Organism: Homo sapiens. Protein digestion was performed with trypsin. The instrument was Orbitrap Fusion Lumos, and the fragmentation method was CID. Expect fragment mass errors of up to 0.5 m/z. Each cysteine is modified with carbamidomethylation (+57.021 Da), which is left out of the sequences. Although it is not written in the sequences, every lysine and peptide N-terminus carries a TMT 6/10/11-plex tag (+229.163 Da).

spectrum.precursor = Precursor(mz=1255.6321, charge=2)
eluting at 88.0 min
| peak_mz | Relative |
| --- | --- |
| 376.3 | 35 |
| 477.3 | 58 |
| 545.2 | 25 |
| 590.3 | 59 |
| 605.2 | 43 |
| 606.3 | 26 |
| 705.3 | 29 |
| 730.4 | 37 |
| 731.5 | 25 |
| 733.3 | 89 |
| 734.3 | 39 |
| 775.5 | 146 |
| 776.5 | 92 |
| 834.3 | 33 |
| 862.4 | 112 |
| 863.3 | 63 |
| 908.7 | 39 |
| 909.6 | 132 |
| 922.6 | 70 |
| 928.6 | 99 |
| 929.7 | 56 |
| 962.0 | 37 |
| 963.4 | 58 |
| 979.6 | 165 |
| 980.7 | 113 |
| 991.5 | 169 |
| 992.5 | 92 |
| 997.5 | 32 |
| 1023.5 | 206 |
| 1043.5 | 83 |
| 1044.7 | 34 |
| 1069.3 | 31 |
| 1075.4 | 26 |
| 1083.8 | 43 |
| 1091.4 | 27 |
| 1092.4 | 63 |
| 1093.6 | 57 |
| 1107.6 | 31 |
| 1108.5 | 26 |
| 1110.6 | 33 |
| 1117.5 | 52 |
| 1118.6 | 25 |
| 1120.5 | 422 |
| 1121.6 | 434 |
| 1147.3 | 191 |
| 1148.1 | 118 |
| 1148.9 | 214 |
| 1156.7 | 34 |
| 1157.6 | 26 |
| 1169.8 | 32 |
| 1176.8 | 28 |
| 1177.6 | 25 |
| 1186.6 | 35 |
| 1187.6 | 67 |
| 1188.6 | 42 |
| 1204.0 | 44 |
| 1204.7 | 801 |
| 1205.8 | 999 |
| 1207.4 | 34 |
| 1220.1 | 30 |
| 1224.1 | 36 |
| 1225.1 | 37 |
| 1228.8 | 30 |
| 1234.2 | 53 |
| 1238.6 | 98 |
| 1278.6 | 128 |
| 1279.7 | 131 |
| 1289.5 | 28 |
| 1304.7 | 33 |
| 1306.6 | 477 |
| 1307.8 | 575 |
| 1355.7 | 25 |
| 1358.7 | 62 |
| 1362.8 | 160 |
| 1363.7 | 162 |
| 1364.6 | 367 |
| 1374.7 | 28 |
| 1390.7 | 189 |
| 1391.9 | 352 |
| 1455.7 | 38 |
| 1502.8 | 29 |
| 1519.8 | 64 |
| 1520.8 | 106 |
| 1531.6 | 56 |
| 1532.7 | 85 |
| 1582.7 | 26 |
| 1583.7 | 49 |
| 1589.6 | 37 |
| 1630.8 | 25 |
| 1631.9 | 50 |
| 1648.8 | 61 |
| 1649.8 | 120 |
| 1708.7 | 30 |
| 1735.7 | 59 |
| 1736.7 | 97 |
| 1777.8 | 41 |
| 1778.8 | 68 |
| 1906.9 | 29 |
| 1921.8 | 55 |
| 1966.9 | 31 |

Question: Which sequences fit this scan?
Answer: DPYQEEEWPQGFGQLTK (very strong)

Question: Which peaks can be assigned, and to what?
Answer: 376.3 y1, 477.3 y2, 590.3 y3, 605.2 b3, 733.3 b4, 734.3 b4 13C, 775.5 y5, 776.5 y5 13C, 862.4 b5, 863.3 b5 13C, 922.6 y6, 963.4 a6, 979.6 y7, 980.7 y7 13C, 991.5 b6, 992.5 b6 13C, 1092.4 a7, 1107.6 y8, 1108.5 y8 13C, 1120.5 b7, 1187.6 y9-NH3, 1188.6 y9-NH3 13C, 1204.7 y9, 1278.6 a8, 1289.5 b8-NH3, 1306.6 b8, 1390.7 y10, 1502.8 y11-NH3, 1519.8 y11, 1531.6 b10, 1630.8 y12-H2O, 1631.9 y12-NH3, 1648.8 y12, 1735.7 b12, 1777.8 y13

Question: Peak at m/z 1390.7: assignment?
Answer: m/z 1390.7 is y10: the last 10 residues (WPQGFGQLTK), charge 1+.

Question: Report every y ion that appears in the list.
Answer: y1, y2, y3, y5, y6, y7, y8, y9, y10, y11, y12 and y13.

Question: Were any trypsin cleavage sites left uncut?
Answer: There are none.